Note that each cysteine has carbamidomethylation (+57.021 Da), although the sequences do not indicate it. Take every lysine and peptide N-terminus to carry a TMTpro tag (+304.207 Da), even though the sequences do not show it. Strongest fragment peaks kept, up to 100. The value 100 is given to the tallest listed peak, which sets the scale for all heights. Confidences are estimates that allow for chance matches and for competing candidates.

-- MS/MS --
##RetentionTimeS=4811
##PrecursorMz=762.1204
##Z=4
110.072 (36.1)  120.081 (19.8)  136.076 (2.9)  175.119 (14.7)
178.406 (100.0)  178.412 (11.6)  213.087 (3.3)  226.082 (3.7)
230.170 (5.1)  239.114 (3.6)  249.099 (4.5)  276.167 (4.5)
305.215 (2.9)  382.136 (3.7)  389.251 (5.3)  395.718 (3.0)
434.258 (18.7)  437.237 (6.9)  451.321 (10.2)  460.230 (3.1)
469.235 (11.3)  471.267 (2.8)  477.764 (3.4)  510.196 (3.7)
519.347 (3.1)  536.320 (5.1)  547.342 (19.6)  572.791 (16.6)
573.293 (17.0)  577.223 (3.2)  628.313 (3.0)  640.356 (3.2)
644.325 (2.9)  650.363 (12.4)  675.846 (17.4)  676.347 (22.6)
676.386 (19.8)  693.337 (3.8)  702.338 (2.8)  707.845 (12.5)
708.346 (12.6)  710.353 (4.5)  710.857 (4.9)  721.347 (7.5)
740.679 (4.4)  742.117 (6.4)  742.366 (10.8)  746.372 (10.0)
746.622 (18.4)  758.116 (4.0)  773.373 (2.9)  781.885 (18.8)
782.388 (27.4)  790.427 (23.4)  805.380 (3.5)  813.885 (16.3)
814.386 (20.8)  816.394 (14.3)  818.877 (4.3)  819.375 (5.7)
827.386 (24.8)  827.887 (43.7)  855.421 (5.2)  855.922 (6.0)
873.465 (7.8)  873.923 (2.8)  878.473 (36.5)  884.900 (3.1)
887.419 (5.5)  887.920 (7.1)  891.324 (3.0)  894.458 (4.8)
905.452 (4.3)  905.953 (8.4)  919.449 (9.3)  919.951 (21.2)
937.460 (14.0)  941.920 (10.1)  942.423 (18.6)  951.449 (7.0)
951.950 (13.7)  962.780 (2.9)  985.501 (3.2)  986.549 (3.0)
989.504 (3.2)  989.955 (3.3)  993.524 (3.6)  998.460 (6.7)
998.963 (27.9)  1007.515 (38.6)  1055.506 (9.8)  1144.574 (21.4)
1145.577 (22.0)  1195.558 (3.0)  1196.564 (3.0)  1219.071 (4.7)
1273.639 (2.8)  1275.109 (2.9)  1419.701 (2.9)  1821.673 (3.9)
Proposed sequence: EIENM[Oxidation]ILNDPDFQHEDLNFLTR + a sodium ion in place of a proton (+21.982 Da) (site open)
Certainty: 90%
Protein: Peroxisomal acyl-coenzyme A oxidase 1 (ACOX1, Q15067)
Organism: Homo sapiens
Assignments:
- 110.07: immonium H
- 120.08: immonium F
- 175.12: y1
- 276.17: y2
- 305.22: tag ion
- 382.14: internal HED
- 389.25: y3
- 434.26: b1
- 510.20: internal QHED
- 519.35: a2
- 536.32: y4
- 547.34: b2
- 572.79: y9^2+
- 573.29: y9^2+ 13C
- 628.31: y10-17^2+
- 650.36: y5
- 676.39: b3
- 710.35: y11^2+
- 710.86: y11^2+ 13C
- 790.43: b4
- 816.39: y13^2+
- 873.47: b5-64
- 878.47: y7
- 884.90: y14^2+
- 919.45: b5-18
- 937.46: b5
- 941.92: y15^2+
- 942.42: y15^2+ 13C
- 986.55: b6-64
- 989.50: y8-18
- 989.96: y16-17^2+
- 998.46: y16^2+
- 1007.52: y8
- 1144.57: y9
- 1145.58: y9 13C
- 1419.70: y11

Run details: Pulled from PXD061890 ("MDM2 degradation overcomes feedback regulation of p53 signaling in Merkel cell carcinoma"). Species sampled: Homo sapiens. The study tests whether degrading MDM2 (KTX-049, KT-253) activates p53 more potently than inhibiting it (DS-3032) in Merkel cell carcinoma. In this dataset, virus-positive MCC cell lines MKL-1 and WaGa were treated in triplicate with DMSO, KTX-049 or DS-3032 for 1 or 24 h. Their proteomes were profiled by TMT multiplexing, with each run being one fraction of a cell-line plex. Cells lysed in 8 M urea/EPPS, reduced (TCEP), alkylated (iodoacetamide), methanol-chloroform precipitated, trypsin digested, TMT labelled and fractionated; analysed on Orbitrap Fusion Lumos. The peptides come from proteins digested with trypsin. Instrument: Orbitrap Fusion Lumos, HCD.